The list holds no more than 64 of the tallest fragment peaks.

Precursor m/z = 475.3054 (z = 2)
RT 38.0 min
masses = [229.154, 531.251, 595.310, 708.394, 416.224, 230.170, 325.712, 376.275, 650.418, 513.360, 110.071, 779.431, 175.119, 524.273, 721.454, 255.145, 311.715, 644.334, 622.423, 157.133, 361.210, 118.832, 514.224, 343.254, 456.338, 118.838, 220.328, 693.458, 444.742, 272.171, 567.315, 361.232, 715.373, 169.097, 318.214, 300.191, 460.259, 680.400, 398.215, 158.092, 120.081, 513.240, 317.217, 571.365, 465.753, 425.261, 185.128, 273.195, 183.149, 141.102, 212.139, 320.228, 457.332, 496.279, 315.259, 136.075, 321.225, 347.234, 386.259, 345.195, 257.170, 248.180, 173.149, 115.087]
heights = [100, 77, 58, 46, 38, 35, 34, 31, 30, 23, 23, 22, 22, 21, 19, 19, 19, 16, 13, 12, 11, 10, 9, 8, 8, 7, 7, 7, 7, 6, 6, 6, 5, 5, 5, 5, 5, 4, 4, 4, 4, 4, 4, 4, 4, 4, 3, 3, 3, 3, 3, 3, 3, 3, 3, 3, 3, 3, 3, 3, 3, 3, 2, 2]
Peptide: (tmt)-LLGHAPL, 0.90
Theoretical neutral mass: 948.5959 Da | Precursor error: +0.3 ppm | Share of listed intensity explained: 36% | Bond coverage: 5 of 6 | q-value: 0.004 | Protein match: DUF1847 domain-containing protein (DQK91_04405, A0A6P1ZKR5) | Protein's organism: Oceanidesulfovibrio marinus | Observed mass: 948.596 Da | Specificity: one end was not made by the enzyme | Residues whose order the peaks leave open: P6-L7
What each peak is: 229.154 is y2; 230.170 is cleaved tag; 325.712 is b4++; 650.418 is b4; 513.360 is b3; 110.071 is H immonium; 721.454 is b5; 622.423 is a4; 343.254 is b1; 456.338 is b2; 693.458 is a5; 361.232 is b5++; 300.191 is y3; 315.259 is a1

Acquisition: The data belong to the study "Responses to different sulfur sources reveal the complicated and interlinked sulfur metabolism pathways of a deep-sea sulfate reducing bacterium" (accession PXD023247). The sample under study is from Oceanidesulfovibrio marinus. Experimental condition: run type: fraction series; strain: CS1; material: cells. Protease: trypsin. Instrument = Q Exactive Plus; fragmentation = HCD.